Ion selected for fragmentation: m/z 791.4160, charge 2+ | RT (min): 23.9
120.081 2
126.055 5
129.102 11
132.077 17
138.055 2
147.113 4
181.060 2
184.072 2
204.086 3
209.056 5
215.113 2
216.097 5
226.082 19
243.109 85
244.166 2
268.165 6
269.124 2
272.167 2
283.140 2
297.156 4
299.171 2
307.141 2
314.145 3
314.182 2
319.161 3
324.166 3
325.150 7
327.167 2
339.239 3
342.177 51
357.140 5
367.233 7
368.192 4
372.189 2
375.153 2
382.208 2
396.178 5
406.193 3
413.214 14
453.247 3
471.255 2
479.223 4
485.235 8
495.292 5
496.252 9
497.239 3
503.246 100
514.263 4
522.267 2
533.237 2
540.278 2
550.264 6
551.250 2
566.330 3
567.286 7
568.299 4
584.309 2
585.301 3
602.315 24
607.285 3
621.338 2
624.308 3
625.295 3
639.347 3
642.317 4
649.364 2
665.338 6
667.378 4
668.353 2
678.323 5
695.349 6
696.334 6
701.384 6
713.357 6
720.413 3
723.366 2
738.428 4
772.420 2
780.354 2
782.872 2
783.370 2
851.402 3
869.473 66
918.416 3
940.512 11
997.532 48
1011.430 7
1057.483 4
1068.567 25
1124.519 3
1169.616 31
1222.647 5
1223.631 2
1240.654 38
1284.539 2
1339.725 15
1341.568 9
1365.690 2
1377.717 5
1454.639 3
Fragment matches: 503.246 -> y5 | 243.109 -> b2 | 869.473 -> y9 | 342.177 -> b3 | 997.532 -> y11 | 1240.654 -> y14 | 1169.616 -> y13 | 1068.567 -> y12 | 602.315 -> y6 | 226.082 -> b2-NH3 | 1339.725 -> y15 | 413.214 -> b4 | 129.102 -> y1-H2O | 940.512 -> y10 | 496.252 -> b5-H2O | 485.235 -> y5-H2O | 325.150 -> b3-NH3 | 367.233 -> int. PAVV | 567.286 -> b6-H2O | 713.357 -> b8 | 268.165 -> int. PAV | 695.349 -> b8-H2O | 696.334 -> b8-NH3 | 701.384 -> y7 | 357.140 -> int. PSGD | 1222.647 -> y14-H2O | 147.113 -> y1 | 297.156 -> int. AGAP | 642.317 -> b7 | 514.263 -> b5 | 625.295 -> b7-NH3 | 324.166 -> b3-H2O | 319.161 -> y3 | 585.301 -> b6 | 497.239 -> b5-NH3 | 406.193 -> y4 | 624.308 -> b7-H2O | 584.309 -> y6-H2O | 314.182 -> a3 | 772.420 -> y8 | 215.113 -> a2 | 1223.631 -> y14-NH3 | 299.171 -> int. QVA
Leading candidate: NQVATAGAPAVVPSGDK, 0.99
Formula: C67H112N20O24
Cleavages seen: 14 of 16
Neutral mass: 1580.817 Da
Order not fixed by the main ion series: N1-Q2, G15-D16

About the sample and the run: Digested with trypsin. Which fragmentation method? HCD.